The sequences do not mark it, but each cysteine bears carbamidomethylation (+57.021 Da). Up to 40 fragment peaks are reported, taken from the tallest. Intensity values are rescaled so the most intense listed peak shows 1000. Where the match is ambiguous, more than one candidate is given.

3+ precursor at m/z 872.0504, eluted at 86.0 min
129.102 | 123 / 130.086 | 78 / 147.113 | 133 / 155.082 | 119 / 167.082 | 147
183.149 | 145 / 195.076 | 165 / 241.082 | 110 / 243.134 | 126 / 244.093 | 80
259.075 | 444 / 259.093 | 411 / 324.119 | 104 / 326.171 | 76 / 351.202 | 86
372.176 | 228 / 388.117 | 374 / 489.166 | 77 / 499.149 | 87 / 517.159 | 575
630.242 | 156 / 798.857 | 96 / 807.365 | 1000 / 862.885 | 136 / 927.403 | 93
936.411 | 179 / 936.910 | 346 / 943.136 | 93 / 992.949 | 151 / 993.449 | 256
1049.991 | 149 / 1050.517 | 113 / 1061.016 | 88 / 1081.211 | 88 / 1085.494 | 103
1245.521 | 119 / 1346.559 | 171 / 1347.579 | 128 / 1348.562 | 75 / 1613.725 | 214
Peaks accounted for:
y13++: 807.365
b4+: 517.159
b2+: 259.075
int(EE): 259.093
b3+: 388.117
y15++ 13C: 936.910
y16++ 13C: 993.449
int(EEL): 372.176
y13+: 1613.725
y15++: 936.411
y10+: 1346.559
b2-CH4SO+: 195.076
b5+: 630.242
y16++: 992.949
y14-H2O++: 862.885
y1+: 147.113
int(EL): 243.134
y1-H2O+: 129.102
y9+: 1245.521
int(PG): 155.082
int(EE-H2O): 241.082
b3-CH4SO+: 324.119
y8+: 1085.494
y13-NH3++: 798.857
y15-H2O++: 927.403
b4-H2O+: 499.149
y1-NH3+: 130.086
a4+: 489.166
Leading candidate: [Gln->pyro-Glu]-QM[Oxidation]EELIEEPGLTCCICREGYK (99%)
Mods: cyclisation to pyroglutamate on the N-terminus and oxidation on M2
Molecular formula: C108H172N28O39S4
Theoretical neutral mass: 2613.1219 Da
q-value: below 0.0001
Residues whose order the peaks leave open: Q1-M2, P9-L11, C14-Y20

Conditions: Cleaved with trypsin. MS2 spectra: HCD, acquired on Orbitrap Exploris 480.